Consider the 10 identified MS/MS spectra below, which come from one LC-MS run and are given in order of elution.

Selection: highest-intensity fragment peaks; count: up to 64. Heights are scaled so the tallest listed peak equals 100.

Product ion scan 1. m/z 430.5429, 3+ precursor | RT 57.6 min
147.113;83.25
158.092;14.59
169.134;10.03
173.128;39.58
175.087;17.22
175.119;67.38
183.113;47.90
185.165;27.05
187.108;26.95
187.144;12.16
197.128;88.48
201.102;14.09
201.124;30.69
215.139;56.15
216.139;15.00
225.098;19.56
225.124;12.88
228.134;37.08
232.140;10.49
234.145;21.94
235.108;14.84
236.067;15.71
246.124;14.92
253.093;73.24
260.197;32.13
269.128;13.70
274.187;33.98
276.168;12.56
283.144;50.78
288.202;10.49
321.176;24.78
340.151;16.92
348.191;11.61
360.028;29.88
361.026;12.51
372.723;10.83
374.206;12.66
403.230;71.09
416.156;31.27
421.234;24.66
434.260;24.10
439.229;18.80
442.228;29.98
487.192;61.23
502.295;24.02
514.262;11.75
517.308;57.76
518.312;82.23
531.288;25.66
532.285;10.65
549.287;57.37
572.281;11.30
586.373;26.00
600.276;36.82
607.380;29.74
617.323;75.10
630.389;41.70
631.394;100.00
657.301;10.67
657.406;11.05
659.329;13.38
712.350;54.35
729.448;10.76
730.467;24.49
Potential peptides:
1. KAYPEDFYTR (confidence 90%)
Monoisotopic mass: 1288.6088 Da
Intensity explained: 9%
Observed mass: 1288.607 Da
Order not fixed by the main ion series: K1-F7
Peak annotations: 175.119 y1 +R; 276.168 y2 +T; 439.229 y3 +Y; 158.092 y1-NH3; 183.113 b2-NH3; 572.281 b5-NH3

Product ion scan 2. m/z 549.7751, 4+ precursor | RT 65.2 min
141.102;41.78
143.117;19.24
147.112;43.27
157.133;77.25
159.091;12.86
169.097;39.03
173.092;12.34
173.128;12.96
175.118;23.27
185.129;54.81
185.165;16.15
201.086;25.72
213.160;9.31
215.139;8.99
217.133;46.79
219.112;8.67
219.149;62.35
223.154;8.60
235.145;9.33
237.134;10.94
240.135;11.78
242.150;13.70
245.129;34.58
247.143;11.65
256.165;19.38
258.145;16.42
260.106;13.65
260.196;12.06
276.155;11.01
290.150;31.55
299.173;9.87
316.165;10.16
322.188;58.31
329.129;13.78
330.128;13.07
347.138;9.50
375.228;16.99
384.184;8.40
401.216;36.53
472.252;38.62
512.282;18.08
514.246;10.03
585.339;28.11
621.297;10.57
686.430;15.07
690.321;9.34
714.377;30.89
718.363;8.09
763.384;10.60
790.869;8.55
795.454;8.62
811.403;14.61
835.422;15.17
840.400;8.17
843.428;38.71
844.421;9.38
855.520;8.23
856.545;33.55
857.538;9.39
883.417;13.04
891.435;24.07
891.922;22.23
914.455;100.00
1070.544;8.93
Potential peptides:
1. APFVC(cam)SVVHEGLHNHHVEK (confidence 99%)
Monoisotopic mass: 2195.0694 Da
Intensity explained: 17%
Observed mass: 2195.071 Da
Order not fixed by the main ion series: A1-P2, C5-V7, V8-E10, G11-H13, N14-H15, H16-V17
Peak annotations: 147.112 y1 +K; 276.155 y2 +E; 512.282 y4 +HV; 763.384 y6 +NH; 1070.544 y9 +GLH; 718.363 y12^2+ +VHE; 891.435 y15^2+ +C(cam)SV; 169.097 b2 +AP; 316.165 b3 +F; 258.145 y2-H2O; 883.417 y7-NH3; 141.102 a2
Looks chimeric with: AIAEELAPER (2+), giving 175.118 y1; 185.129 b2; 256.165 b3; 401.216 y3; 472.252 y4; 585.339 y5; 714.377 y6; 914.455 y8

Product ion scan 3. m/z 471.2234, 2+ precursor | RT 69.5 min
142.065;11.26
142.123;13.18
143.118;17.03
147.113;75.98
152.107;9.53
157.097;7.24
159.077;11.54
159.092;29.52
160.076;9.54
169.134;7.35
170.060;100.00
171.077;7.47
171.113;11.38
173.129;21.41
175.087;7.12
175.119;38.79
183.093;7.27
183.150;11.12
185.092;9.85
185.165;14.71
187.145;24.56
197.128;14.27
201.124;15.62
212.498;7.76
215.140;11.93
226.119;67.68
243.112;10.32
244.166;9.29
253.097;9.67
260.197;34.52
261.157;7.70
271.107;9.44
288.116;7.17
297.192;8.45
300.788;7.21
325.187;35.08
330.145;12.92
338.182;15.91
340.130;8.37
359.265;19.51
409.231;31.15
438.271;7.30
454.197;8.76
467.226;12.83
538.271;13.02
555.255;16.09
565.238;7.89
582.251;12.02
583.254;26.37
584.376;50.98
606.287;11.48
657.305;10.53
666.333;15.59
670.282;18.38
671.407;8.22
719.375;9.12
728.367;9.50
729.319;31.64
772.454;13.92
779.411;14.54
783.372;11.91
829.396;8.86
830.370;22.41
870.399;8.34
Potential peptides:
1. ASLDM(ox)FNK (confidence 90%)
Monoisotopic mass: 940.4324 Da
Intensity explained: 16%
Observed mass: 940.432 Da
Order not fixed by the main ion series: M5-F6
Peak annotations: 147.113 y1 +K; 261.157 y2 +N; 555.255 y4 +M(ox)F; 670.282 y5 +D; 783.372 y6 +L; 870.399 y7 +S; 159.077 b2 +AS; 606.287 y5-CH4SO; 719.375 y6-CH4SO; 244.166 a3

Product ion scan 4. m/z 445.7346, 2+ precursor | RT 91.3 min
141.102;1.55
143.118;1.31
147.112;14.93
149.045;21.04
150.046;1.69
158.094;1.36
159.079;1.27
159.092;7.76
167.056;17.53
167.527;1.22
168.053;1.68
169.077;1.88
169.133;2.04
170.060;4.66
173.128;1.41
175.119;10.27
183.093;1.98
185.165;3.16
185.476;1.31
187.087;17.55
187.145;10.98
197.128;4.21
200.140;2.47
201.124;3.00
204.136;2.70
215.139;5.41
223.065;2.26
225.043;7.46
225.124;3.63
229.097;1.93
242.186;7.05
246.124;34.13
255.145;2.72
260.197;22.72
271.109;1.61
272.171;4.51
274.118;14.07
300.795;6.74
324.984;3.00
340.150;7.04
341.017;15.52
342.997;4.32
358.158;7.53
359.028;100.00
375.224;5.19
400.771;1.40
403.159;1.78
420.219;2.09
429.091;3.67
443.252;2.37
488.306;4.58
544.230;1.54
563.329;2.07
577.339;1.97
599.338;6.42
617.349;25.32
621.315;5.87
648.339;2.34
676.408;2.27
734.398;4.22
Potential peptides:
1. SWEIDLK (confidence 99%)
Monoisotopic mass: 889.4545 Da
Intensity explained: 34%
Observed mass: 889.455 Da
Order not fixed by the main ion series: S1-W2
Peak annotations: 147.112 y1 +K; 260.197 y2 +L; 375.224 y3 +D; 488.306 y4 +I; 617.349 y5 +E; 274.118 b2 +SW; 403.159 b3 +E; 242.186 y2-H2O; 599.338 y5-H2O; 246.124 a2; 340.150 int(EID-H2O); 358.158 int(EID); 159.092 immonium W

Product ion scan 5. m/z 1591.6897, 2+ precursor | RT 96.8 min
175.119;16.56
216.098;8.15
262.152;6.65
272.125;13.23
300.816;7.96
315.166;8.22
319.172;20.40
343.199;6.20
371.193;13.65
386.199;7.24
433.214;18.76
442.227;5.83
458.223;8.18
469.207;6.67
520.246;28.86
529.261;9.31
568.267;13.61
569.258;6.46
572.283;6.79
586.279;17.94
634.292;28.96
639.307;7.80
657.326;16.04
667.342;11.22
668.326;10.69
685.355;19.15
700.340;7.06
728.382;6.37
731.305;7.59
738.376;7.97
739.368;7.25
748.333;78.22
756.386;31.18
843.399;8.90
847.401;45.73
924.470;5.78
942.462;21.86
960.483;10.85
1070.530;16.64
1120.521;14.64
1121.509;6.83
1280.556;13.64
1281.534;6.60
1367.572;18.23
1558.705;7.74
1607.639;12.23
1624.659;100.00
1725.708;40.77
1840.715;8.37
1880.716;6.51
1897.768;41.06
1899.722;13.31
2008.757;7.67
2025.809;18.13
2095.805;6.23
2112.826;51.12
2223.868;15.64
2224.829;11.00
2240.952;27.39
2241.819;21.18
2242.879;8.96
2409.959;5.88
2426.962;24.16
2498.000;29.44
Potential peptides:
1. GVDVSQVAWQSQGDTPC(cam)SC(cam)C(cam)IVNNSNGSR (confidence 99%)
Monoisotopic mass: 3181.3611 Da
Intensity explained: 86%
Observed mass: 3181.365 Da
Order not fixed by the main ion series: G1-D3, P16-C17
Peak annotations: 175.119 y1 +R; 262.152 y2 +S; 319.172 y3 +G; 433.214 y4 +N; 520.246 y5 +S; 634.292 y6 +N; 748.333 y7 +N; 847.401 y8 +V; 960.483 y9 +I; 1120.521 y10 +C(cam); 1280.556 y11 +C(cam); 1367.572 y12 +S; 1624.659 y14 +PC(cam); 1725.708 y15 +T; 1840.715 y16 +D; 1897.768 y17 +G; 2025.809 y18 +Q; 2112.826 y19 +S; 2240.952 y20 +Q; 2426.962 y21 +W; 2498.000 y22 +A; 272.125 b3 +GVD; 371.193 b4 +V; 458.223 b5 +S; 586.279 b6 +Q; 685.355 b7 +V; 756.386 b8 +A; 942.462 b9 +W; 1070.530 b10 +Q; 1558.705 b15; 731.305 y7-NH3; 1607.639 y14-NH3; 1880.716 y17-NH3; 2008.757 y18-NH3; 2095.805 y19-NH3; 2223.868 y20-NH3; 2409.959 y21-NH3; 568.267 b6-H2O; 569.258 b6-NH3; 667.342 b7-H2O; 668.326 b7-NH3; 738.376 b8-H2O; 739.368 b8-NH3; 924.470 b9-H2O; 343.199 a4; 216.098 int(SQ); 315.166 int(VSQ)

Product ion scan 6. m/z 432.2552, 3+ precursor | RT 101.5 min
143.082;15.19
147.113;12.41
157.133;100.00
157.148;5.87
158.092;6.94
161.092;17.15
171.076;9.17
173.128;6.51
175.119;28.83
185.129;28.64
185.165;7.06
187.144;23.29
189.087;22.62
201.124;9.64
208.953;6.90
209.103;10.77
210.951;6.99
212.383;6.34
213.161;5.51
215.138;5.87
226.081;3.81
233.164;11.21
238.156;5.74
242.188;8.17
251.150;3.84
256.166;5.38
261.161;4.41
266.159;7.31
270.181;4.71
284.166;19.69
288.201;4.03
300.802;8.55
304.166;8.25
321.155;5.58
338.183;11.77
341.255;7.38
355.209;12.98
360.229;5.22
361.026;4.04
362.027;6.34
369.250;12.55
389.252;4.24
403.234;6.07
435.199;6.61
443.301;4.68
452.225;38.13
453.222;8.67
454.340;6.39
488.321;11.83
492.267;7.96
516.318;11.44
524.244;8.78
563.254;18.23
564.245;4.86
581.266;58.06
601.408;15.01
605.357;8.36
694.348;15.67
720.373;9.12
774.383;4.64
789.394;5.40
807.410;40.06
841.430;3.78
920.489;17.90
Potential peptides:
1. LKVIFLENYR (confidence 99%)
Monoisotopic mass: 1293.7445 Da
Intensity explained: 31%
Observed mass: 1293.744 Da
Order not fixed by the main ion series: L1-K2
Peak annotations: 175.119 y1 +R; 338.183 y2 +Y; 452.225 y3 +N; 581.266 y4 +E; 694.348 y5 +L; 841.430 y6 +F; 242.188 b2 +LK; 341.255 b3 +V; 454.340 b4 +I; 601.408 b5 +F; 158.092 y1-NH3; 321.155 y2-NH3; 435.199 y3-NH3; 563.254 y4-H2O; 564.245 y4-NH3; 360.229 int(VIF); 488.321 int(KVIF)

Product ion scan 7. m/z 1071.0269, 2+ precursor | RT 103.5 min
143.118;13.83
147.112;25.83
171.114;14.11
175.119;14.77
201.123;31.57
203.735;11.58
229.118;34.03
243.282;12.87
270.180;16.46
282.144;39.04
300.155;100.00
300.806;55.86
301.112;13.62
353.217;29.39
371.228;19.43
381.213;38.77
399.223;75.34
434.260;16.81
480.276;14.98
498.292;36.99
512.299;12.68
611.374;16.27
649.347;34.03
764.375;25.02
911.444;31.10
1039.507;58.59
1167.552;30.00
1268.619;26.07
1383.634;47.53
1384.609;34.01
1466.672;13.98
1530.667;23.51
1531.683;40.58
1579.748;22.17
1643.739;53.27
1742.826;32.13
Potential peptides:
1. EVAVVLM(ox)DTQGAFDSQSTVK (confidence 99%)
Monoisotopic mass: 2140.0358 Da
Intensity explained: 83%
Observed mass: 2140.039 Da
Order not fixed by the main ion series: E1-V2, G11-A12, S17-V19
Peak annotations: 147.112 y1 +K; 434.260 y4 +STV; 649.347 y6 +SQ; 764.375 y7 +D; 911.444 y8 +F; 1039.507 y10 +GA; 1167.552 y11 +Q; 1268.619 y12 +T; 1383.634 y13 +D; 1530.667 y14 +M(ox); 1643.739 y15 +L; 1742.826 y16 +V; 229.118 b2 +EV; 300.155 b3 +A; 399.223 b4 +V; 498.292 b5 +V; 611.374 b6 +L; 1579.748 b15; 1466.672 y14-CH4SO; 282.144 b3-H2O; 381.213 b4-H2O; 480.276 b5-H2O; 201.123 a2; 371.228 a4; 143.118 int(VA-CO); 171.114 int(VA); 270.180 int(VAV); 1531.683 y14 M+1

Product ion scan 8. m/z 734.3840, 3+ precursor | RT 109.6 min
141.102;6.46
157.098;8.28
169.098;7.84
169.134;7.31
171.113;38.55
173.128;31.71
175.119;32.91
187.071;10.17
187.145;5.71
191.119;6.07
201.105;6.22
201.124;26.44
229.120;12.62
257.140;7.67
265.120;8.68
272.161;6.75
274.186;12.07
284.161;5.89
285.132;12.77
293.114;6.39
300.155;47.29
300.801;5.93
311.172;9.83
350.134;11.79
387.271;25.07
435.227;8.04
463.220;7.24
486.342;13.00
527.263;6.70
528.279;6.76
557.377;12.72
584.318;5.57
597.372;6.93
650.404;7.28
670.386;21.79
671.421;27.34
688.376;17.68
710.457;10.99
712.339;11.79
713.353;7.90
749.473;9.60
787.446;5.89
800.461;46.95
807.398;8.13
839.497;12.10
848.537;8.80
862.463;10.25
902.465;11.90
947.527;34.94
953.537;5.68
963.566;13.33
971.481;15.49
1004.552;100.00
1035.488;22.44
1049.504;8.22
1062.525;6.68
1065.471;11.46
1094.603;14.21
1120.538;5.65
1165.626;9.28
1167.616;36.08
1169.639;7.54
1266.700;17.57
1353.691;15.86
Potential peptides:
1. IRVDILENQAM(ox)DVSNQLAR (confidence 90%)
Monoisotopic mass: 2200.1270 Da
Intensity explained: 13%
Observed mass: 2200.130 Da
Order not fixed by the main ion series: I1-I5, S14-A18
Peak annotations: 175.119 y1 +R; 688.376 y6; 787.446 y7 +V; 902.465 y8 +D; 1049.504 y9 +M(ox); 1120.538 y10 +A; 597.372 b5; 710.457 b6 +L; 839.497 b7 +E; 953.537 b8 +N; 584.318 y5-NH3

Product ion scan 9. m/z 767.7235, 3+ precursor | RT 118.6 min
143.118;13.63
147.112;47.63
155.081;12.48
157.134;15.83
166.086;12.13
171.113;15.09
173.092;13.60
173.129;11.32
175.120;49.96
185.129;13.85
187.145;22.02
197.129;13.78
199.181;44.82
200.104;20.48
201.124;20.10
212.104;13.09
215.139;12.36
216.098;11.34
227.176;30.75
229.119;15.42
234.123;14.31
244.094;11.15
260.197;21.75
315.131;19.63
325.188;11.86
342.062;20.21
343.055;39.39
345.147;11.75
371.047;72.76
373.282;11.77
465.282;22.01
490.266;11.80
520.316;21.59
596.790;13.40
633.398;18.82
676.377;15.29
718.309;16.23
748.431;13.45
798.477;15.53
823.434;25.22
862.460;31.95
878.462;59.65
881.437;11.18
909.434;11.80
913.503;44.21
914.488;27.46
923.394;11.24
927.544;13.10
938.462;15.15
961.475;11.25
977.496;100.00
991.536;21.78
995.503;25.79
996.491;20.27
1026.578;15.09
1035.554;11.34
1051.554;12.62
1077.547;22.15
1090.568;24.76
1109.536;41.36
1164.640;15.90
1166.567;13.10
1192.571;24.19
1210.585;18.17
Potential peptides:
1. AKPHENFNSDSLVNDIM(ox)LLK (confidence 90%)
Monoisotopic mass: 2300.1471 Da
Intensity explained: 15%
Observed mass: 2300.149 Da
Order not fixed by the main ion series: A1-N8, S9-V13
Peak annotations: 147.112 y1 +K; 260.197 y2 +L; 373.282 y3 +L; 187.145 y3^2+; 520.316 y4 +M(ox); 633.398 y5 +I; 748.431 y6 +D; 862.460 y7 +N; 938.462 b8; 798.477 y7-CH4SO

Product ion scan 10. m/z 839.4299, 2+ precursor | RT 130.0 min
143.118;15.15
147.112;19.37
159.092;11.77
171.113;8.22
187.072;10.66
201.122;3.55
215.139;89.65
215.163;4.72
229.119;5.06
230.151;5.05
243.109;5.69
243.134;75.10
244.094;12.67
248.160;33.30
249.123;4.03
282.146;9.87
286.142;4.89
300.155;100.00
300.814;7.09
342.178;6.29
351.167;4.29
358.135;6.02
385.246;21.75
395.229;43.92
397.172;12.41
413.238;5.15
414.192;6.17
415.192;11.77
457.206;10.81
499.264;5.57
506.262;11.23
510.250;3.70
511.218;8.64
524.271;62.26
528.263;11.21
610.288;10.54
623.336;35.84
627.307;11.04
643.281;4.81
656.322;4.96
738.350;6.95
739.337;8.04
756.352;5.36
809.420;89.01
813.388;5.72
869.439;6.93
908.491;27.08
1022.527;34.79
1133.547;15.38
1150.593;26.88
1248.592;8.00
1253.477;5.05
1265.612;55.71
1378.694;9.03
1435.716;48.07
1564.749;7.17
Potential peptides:
1. IEGLDQNVWVEFTK (confidence 99%)
Monoisotopic mass: 1676.8410 Da
Intensity explained: 89%
Observed mass: 1676.845 Da
Order not fixed by the main ion series: none
Peak annotations: 147.112 y1 +K; 248.160 y2 +T; 395.229 y3 +F; 524.271 y4 +E; 623.336 y5 +V; 809.420 y6 +W; 908.491 y7 +V; 1022.527 y8 +N; 1150.593 y9 +Q; 1265.612 y10 +D; 1378.694 y11 +L; 1435.716 y12 +G; 1564.749 y13 +E; 243.134 b2 +IE; 300.155 b3 +G; 413.238 b4 +L; 528.263 b5 +D; 656.322 b6 +Q; 869.439 b8 +NV; 230.151 y2-H2O; 506.262 y4-H2O; 1133.547 y9-NH3; 1248.592 y10-NH3; 282.146 b3-H2O; 510.250 b5-H2O; 215.139 a2; 385.246 a4; 143.118 int(GL-CO); 171.113 int(GL); 187.072 int(EG); 201.122 int(LD-CO); 229.119 int(LD); 243.109 int(QN); 244.094 int(DQ); 249.123 int(FT); 342.178 int(QNV); 358.135 int(DQN); 457.206 int(DQNV); 499.264 int(NVWV); 159.092 immonium W

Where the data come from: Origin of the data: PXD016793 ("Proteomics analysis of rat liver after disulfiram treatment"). Sample from Rattus norvegicus. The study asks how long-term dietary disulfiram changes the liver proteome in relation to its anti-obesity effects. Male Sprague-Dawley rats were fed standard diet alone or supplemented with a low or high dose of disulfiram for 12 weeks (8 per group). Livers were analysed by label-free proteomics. Liver homogenized in sodium deoxycholate buffer, reduced/alkylated (TCEP, chloroacetamide), trypsin digested, SDB-RPS StageTip cleanup; nanoLC C18 120 min gradient, Q Exactive HF-X DDA top20 HCD positive mode; MaxQuant LFQ. Experimental condition: strain: Sprague-Dawley; material: liver; treatment: none (standard diet alone); dose: 0 mg/kg body weight; medium: standard diet; time: 12 weeks. Protein digestion was performed with trypsin. These are HCD spectra.